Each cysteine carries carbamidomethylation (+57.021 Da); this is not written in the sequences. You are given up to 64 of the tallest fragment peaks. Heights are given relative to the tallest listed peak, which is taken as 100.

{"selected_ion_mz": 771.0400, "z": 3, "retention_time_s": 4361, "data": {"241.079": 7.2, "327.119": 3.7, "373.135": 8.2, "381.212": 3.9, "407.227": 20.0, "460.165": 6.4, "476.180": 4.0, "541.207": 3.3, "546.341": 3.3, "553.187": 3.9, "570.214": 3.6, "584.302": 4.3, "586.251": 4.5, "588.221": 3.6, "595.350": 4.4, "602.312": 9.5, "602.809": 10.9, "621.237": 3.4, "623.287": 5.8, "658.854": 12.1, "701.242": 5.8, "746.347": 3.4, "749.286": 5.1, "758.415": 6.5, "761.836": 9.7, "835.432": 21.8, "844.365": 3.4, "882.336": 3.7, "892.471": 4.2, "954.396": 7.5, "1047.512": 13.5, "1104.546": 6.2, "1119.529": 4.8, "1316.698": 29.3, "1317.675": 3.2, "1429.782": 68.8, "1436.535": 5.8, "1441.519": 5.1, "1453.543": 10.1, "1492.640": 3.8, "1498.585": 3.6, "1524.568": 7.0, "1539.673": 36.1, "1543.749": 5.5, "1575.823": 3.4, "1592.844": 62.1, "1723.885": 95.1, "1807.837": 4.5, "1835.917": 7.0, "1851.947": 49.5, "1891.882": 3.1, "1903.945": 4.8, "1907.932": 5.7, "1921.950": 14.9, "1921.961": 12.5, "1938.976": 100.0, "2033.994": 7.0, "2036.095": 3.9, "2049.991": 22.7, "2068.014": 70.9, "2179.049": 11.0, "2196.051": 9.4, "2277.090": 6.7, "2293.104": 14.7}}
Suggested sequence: GGEESQMYLIRPDPLSMPYK, 99%
Modifications: none | Molecular formula: C102H159N25O32S2 | Share of listed intensity explained: 71% | Backbone bonds with an ion: 11 of 19 | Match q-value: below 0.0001 | Neutral mass: 2310.098 Da | Order not fixed by the main ion series: G1-E3, P12-D13, P14-M17, P18-K20
Peak labels: y16 1938.976, y14 1723.885, y17 2068.014, y12 1429.782, y13 1592.844, y15 1851.947, y11 1316.698, y17-H2O 2049.991, y7 835.432, y3 407.227, y16-NH3 1921.950, y9 1047.512, y11++ 658.854, y18-H2O 2179.049, y10++ iso1 602.809, y10++ 602.312, b4 373.135, b5 460.165, int. ESQM 476.180, b8 882.336, b6 588.221, b6-H2O 570.214, y13-NH3 1575.823, int. YLIR 546.341

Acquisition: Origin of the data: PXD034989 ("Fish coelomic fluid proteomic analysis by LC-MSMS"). Protease: trypsin. Instrument for these spectra: timsTOF Pro.